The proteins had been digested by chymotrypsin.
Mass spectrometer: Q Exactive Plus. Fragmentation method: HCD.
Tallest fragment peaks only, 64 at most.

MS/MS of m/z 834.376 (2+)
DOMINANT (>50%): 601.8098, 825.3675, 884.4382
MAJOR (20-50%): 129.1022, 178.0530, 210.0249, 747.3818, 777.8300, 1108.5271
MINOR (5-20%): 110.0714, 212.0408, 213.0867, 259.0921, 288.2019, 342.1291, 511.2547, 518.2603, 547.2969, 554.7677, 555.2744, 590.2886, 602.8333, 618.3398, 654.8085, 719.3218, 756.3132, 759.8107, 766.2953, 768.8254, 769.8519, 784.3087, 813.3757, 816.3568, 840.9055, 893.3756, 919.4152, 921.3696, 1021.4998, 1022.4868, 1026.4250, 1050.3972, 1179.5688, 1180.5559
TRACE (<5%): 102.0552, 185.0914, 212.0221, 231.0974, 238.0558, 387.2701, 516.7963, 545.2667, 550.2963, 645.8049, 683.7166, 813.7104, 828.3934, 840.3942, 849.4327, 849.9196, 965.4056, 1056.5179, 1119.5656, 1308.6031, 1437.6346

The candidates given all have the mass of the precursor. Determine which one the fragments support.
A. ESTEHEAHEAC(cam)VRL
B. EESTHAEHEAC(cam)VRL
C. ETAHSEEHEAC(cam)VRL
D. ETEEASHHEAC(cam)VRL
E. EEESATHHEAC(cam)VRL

The answer is D. Counting the matched b and y ions gives 11 for A, 12 for B, 14 for C, 22 for D and 14 for E.

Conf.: 0.99
Identified fragments:
102.0552 a1
110.0714 imm H
213.0867 b2-H2O
231.0974 b2
259.0921 EE internal
288.2019 y2
342.1291 b3-H2O
387.2701 y3
511.2547 y8^2
547.2969 y4
554.7677 y9^2
590.2886 y10^2
618.3398 y5
645.8049 y11-H2O^2
654.8085 y11^2
719.3218 y12^2
747.3818 y6
756.3132 a7
759.8107 b13-H2O^2
766.2953 b7-H2O
768.8254 b13^2
769.8519 y13^2
784.3087 b7
825.3675 p-H2O^2
884.4382 y7
893.3756 a8
921.3696 b8
1021.4998 y8
1050.3972 b9
1108.5271 y9
1179.5688 y10
1308.6031 y11
1437.6346 y12